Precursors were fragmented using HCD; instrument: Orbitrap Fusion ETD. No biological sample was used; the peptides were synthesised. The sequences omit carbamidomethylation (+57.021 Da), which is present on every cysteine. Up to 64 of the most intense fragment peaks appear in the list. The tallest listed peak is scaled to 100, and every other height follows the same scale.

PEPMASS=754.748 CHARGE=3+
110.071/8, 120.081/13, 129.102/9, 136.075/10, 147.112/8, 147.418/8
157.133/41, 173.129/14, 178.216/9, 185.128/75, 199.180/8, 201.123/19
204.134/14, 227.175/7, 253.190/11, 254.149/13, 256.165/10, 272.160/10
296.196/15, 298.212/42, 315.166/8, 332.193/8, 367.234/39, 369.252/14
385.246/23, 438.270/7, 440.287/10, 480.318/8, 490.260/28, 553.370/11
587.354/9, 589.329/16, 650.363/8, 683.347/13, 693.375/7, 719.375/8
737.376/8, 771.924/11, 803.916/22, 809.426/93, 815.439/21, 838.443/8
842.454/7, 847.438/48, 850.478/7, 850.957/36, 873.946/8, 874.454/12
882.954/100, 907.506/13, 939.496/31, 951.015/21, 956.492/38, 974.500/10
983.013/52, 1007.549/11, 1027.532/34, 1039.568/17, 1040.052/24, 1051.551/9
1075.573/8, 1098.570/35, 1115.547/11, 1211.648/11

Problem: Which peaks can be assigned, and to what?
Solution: immonium H (110.07); y1-H2O+ (129.10); y1+ (147.11); a2+ (157.13); int(LS-CO) (173.13); b2+ (185.13); int(LS) (201.12); y2+ (204.13); int(ALS-H2O) (254.15); int(ALS) (272.16); b3+ (298.21); y3-NH3+ (315.17); y3+ (332.19); b4-H2O+ (367.23); b4+ (385.25); b5-H2O+ (480.32); y5+ (490.26); y6+ (589.33); y12++ (683.35); y20+++ (693.38); y15-CH4SO++ (771.92); y15++ (803.92); y16-CH4SO++ (815.44); y16++ (847.44); y17-CH4SO++ (850.96); y17-H2O++ (873.95); y17-H2O++ isotope (874.45); y17++ (882.95); y18-CH4SO++ (907.51); y18++ (939.50); y19-CH4SO++ (951.02); y19-NH3++ (974.50); y19++ (983.01); y10-CH4SO+ (1051.55); y10+ (1115.55)

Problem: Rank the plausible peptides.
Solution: LALSIASGLAHLHM[Oxidation]EIVGTQGK
Reliability: 0.99
Alternative assignments: nothing close